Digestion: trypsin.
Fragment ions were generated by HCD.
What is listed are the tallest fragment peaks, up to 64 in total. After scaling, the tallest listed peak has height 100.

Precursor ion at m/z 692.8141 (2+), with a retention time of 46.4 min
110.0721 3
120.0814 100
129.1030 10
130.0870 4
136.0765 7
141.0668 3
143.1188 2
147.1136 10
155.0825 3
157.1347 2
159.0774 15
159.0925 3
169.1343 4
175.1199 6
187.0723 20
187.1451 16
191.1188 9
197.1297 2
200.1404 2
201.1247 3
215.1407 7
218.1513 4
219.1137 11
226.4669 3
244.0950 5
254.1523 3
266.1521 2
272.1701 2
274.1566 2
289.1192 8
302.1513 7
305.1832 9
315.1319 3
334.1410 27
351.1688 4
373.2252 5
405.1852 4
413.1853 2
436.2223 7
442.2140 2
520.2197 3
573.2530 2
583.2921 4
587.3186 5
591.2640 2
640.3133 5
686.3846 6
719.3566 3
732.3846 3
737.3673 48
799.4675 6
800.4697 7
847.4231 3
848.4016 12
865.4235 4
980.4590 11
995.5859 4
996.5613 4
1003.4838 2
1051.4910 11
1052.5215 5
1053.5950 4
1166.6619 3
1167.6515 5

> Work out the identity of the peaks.
147.1136 y(1); 218.1513 y(2); 305.1832 y(3); 436.2223 y(4); 583.2921 y(5); 640.3133 y(6); 737.3673 y(7); 865.4235 y(8); 980.4590 y(9); 1051.4910 y(10); 187.0723 b(2); 334.1410 b(3); 129.1030 y(1)-H2O; 130.0870 y(1)-NH3; 200.1404 y(2)-H2O; 201.1247 y(2)-NH3; 719.3566 y(7)-H2O; 847.4231 y(8)-H2O; 848.4016 y(8)-NH3; 591.2640 y(11)-NH3^2; 159.0774 a(2); 155.0825 internal-PG; 191.1188 internal-AF-CO; 219.1137 internal-AF; 244.0950 internal-DQ; 302.1513 internal-PGF; 315.1319 internal-ADQ; 120.0814 Imm-F

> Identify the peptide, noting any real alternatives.
DAFADQPGFMSAK 99%

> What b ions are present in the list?
b2 and b3.

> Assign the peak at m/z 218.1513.
Identity of m/z 218.1513: y(2) - the last 2 residues (AK), charge 1+.